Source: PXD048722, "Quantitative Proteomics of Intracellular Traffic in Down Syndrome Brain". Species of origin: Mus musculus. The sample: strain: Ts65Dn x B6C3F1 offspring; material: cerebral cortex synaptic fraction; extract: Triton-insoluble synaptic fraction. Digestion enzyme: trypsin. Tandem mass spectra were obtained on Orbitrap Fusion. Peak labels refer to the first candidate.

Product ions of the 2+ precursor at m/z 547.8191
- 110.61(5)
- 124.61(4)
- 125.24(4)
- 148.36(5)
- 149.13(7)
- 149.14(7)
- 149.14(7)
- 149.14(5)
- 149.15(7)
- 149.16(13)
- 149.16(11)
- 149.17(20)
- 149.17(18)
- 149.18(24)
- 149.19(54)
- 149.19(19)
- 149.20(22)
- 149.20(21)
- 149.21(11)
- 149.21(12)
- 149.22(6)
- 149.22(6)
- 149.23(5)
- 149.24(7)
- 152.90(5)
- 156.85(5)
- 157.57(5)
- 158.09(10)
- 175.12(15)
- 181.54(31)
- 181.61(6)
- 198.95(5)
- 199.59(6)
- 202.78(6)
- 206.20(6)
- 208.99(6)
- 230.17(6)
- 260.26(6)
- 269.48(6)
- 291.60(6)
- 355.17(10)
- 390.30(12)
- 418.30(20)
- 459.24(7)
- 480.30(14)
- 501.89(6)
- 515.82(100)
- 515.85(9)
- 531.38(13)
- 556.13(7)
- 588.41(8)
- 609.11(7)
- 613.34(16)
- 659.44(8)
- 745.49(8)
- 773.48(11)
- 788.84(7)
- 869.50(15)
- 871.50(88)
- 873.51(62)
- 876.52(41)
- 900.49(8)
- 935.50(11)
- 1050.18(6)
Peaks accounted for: 175.12 -> y1 +R; 418.30 -> b1 +(+304.21)-I; 531.38 -> b2 +I; 588.41 -> b3 +G; 659.44 -> b4 +A; 773.48 -> b5 +N; 158.09 -> y1-NH3; 613.34 -> y6-CH4SO; 390.30 -> a1; 745.49 -> a5; 515.82 -> prec-CH4SO²⁺
Possible sequences: {"(+304.21)-IIGANM(+15.99)R": "90%"}
Precursor mass error: -0.2 ppm
Intensity explained: 24%
Precursor neutral mass: 1093.624 Da
Residues whose order the peaks leave open: none